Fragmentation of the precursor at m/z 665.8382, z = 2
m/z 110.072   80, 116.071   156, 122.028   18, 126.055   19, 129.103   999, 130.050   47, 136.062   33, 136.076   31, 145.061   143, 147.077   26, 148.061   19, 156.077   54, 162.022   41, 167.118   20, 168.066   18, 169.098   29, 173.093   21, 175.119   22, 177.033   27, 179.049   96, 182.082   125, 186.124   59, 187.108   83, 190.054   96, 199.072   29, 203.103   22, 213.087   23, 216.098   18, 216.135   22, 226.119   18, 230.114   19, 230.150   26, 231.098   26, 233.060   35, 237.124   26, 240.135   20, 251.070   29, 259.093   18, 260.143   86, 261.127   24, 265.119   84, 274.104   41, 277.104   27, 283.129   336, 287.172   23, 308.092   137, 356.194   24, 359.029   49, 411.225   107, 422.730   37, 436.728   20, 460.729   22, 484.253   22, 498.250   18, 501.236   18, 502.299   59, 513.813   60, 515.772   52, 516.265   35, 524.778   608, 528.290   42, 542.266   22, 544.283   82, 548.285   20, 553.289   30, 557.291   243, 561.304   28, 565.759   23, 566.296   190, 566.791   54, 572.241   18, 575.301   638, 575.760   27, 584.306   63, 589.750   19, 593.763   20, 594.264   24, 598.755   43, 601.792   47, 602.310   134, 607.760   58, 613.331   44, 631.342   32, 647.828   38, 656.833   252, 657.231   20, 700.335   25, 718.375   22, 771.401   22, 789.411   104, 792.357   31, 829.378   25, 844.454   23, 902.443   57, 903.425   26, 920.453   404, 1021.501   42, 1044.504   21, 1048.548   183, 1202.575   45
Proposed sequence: KGTSKESAMKTY
Assignment confidence: 99%
Chemical formula: C56H95N15O20S | Matched intensity: 51% | Cleavages seen: 10 of 11 | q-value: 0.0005
Ion assignments: {"y1": 182.08, "y2": 283.13, "y3": 411.23, "y4": 542.27, "y6": 700.34, "y7": 829.38, "y9": 1044.50, "y11": 1202.58, "y11++": 601.79, "b2": 186.12, "b3": 287.17, "b5": 502.30, "b6": 631.34, "b7": 718.38, "b8": 789.41, "b9": 920.45, "b9++": 460.73, "b10": 1048.55, "b10++": 524.78, "b11++": 575.30, "y2-H2O": 265.12, "b2-NH3": 169.10, "b4-H2O": 356.19, "b6-H2O": 613.33, "b8-H2O": 771.40, "b9-H2O": 902.44, "b9-NH3": 903.43, "b10-H2O++": 515.77, "b10-NH3++": 516.27, "b11-H2O++": 566.30, "b11-NH3++": 566.79, "parent-H2O++": 656.83, "int. SK": 216.14, "int. KT": 230.15, "int. MK": 260.14, "imm. Y": 136.08}

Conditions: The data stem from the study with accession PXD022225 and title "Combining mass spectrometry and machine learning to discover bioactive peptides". Origin (species): Mus musculus. The sample: material: liver; strain: C57BL/KS; genotype: Lepr db/+; health: lean control; time: age 15 weeks. No protease digestion was performed before the peptides were measured. Fragment ions were generated by HCD.